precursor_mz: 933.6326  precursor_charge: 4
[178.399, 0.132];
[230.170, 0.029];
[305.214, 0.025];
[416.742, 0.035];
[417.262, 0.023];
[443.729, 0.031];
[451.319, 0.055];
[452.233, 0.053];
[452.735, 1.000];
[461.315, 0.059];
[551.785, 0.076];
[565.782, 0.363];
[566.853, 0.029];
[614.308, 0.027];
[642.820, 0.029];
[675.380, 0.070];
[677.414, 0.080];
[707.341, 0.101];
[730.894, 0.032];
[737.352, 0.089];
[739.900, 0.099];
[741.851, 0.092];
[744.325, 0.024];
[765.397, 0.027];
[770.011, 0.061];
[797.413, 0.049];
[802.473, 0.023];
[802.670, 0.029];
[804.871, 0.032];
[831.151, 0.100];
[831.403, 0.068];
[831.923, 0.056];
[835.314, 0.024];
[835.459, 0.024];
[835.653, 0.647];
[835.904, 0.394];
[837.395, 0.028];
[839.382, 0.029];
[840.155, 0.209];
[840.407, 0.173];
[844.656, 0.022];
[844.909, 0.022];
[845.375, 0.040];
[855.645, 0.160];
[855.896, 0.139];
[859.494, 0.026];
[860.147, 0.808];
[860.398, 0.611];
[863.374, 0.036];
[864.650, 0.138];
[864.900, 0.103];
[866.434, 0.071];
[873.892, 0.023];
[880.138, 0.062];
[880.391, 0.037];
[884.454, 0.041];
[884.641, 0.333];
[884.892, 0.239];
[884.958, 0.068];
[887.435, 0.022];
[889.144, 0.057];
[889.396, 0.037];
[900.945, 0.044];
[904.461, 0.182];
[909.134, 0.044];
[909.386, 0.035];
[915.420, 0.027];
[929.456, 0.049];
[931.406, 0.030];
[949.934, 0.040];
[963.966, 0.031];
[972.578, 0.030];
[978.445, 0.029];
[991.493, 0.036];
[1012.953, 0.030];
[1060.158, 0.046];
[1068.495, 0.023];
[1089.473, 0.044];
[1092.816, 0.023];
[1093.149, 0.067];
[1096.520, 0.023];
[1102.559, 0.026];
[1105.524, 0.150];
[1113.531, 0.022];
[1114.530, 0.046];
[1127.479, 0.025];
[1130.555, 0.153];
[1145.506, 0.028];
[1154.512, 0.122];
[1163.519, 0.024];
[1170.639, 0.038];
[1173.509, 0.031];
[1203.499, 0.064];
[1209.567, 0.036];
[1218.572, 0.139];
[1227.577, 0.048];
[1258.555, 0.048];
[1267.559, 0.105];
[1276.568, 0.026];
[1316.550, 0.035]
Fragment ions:
451.319 y1
677.414 y3
417.262 y4++
566.853 y7++
675.380 y9++
739.900 y10++
797.413 y11++
461.315 b1
904.461 b5
452.735 b5++
1130.555 b7
565.782 b7++
614.308 b8++
642.820 b9++
707.341 b10++
730.894 y10-H2O++
831.923 y12-H3PO4++
915.420 y13-H3PO4++
887.435 b5-NH3
443.729 b5-H2O++
1113.531 b7-NH3
741.851 b11-H3PO4++
1102.559 a7
909.134 p-H3PO4++++
305.214 tag ion
909.386 p-H3PO4++++ isotope
Putative peptide: [TMTpro]-RPAC[Carbamidomethyl]DPEPGES[Phospho]GS[Phospho]S[Phospho]S[Phospho]DEGC[Carbamidomethyl]TVVRPEK[TMTpro]
Assignment confidence: confident
Molecular formula: C127[13C]14H233N37[15N]4O64P4S2; Mass error: +0.9 ppm; Intensity explained: 28%; Cleavages seen: 13 of 25; Organism: Homo sapiens

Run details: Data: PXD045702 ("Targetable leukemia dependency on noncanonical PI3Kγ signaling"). Species: Homo sapiens. The study examines the dependency of acute leukemia cells on noncanonical PI3Kγ signaling, including PAK1 as a substrate, and the effects of the PI3Kγ inhibitor eganelisib. These runs are two injections of one TMTpro-18plex multiplexed phosphopeptide-enriched sample, so the conditions are mixed within each run. Recorded for this sample: extract: phosphopeptide enrichment (Fe-NTA). Digested with trypsin. Instrument and fragmentation method: Orbitrap Fusion Lumos, HCD.